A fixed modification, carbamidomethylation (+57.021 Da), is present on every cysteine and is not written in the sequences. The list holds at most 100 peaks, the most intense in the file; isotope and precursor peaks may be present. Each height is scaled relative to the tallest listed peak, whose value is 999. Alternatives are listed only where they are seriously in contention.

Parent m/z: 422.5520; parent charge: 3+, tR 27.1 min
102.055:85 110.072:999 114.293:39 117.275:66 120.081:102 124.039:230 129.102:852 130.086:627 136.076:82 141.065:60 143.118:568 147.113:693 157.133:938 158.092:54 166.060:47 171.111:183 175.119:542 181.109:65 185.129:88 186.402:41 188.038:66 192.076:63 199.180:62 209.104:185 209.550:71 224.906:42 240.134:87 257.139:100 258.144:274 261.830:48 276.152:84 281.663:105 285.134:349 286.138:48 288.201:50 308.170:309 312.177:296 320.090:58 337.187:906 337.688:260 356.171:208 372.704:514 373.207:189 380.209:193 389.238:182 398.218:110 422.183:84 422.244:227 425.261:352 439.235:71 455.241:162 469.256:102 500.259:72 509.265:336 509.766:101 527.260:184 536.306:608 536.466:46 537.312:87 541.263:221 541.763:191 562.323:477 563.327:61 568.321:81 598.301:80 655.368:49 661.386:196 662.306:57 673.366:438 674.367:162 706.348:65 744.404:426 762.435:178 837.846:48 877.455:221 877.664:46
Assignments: 175.119 [y1 +R]; 312.177 [y2 +H]; 425.261 [y3 +I]; 562.323 [y4 +H]; 281.663 [y4^2]; 661.386 [y5 +V]; 762.435 [y6 +T]; 877.455 [y7 +D]; 439.235 [y7^2]; 541.263 [y9^2 +GM[Oxidation]]; 185.129 [b2 +AL]; 158.092 [y1-NH3]; 509.265 [y9-CH4SO^2]; 157.133 [a2]; 320.090 [int(GM[Oxidation]D)]; 110.072 [H immonium]; 509.766 [y9-CH4SO^2 M+1]; 541.763 [y9^2 M+1]; 563.327 [y4 M+1]
Top hit: ALGM[Oxidation]DTVHIHR (high)
Modifications: oxidation on M4
Formula: C53H88N18O16S
Theoretical neutral mass: 1264.6346 Da
Error: -0.4 ppm
Bond coverage: 8 of 10
Another precursor seems to contribute: VAHFLEK (2+), giving 147.113 [y1]; 171.111 [b2]; 308.170 [b3]; 389.238 [y3]; 455.241 [b4]; 536.306 [y4]; 568.321 [b5]; 673.366 [y5]; 744.404 [y6]

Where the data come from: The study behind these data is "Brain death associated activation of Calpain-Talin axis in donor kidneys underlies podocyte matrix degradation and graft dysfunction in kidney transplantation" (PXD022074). Material from Homo sapiens was analysed. The protease here was trypsin. Mass spectrometer used: Q Exactive HF.